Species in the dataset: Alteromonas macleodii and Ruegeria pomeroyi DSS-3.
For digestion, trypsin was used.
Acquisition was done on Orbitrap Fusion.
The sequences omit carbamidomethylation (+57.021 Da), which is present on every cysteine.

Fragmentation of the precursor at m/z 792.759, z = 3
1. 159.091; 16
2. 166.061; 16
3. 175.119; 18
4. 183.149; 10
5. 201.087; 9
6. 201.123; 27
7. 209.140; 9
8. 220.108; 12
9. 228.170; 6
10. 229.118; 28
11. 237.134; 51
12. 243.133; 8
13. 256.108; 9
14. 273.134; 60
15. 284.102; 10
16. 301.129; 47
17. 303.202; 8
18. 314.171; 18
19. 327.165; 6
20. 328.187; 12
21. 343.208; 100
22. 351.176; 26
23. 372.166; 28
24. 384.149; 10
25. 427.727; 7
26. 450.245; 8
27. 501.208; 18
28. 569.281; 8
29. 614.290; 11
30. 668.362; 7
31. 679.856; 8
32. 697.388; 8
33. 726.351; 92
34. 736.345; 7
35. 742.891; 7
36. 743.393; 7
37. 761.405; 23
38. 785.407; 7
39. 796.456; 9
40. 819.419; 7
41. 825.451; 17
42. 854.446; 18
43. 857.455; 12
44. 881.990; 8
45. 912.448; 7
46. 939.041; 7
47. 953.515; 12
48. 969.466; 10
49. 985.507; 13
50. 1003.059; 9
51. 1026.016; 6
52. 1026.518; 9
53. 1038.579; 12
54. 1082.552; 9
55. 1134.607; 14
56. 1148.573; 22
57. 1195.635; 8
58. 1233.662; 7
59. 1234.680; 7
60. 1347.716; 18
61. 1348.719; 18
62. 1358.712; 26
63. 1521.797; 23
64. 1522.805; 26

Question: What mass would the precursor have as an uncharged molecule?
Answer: Applying (m/z − 1.00728) × 3 yields 2375.255 Da.

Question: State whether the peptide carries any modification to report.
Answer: No.

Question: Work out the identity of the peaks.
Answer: 175.119 = y(1) +R; 343.208 = y(3) +PA; 726.351 = y(7); 854.446 = y(8) +K; 427.727 = y(8)^2; 953.515 = y(9) +V; 1082.552 = y(10) +E; 1195.635 = y(11) +L; 1521.797 = y(14) +PTQ; 761.405 = y(14)^2; 825.451 = y(15)^2 +K; 881.990 = y(16)^2 +I; 1003.059 = y(18)^2 +EL; 1038.579 = y(19)^2 +A; 301.129 = b(2) +NW; 372.166 = b(3) +A; 501.208 = b(4) +E; 614.290 = b(5) +L; 284.102 = b(2)-17; 273.134 = a(2); 201.087 = internal AE; 201.123 = internal EV-28; 228.170 = internal VK; 229.118 = internal EV; 243.133 = internal EL; 314.171 = internal AEL; 327.165 = internal PTQ; 384.149 = internal PGND; 668.362 = internal PTQLEV; 159.091 = Imm-W; 1522.805 = y(14) iso1

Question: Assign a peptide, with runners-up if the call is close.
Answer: NWAELIKPTQLEVKPGNDPAR
Posterior probability: 99%

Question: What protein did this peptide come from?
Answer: DNA-directed RNA polymerase subunit alpha (rpoA, Q5LW32, Ruegeria pomeroyi), residues 5 to 25.

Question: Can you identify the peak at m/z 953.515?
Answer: mz=953.515; ion=y(9); description=the last 9 residues (VKPGNDPAR), charge 1+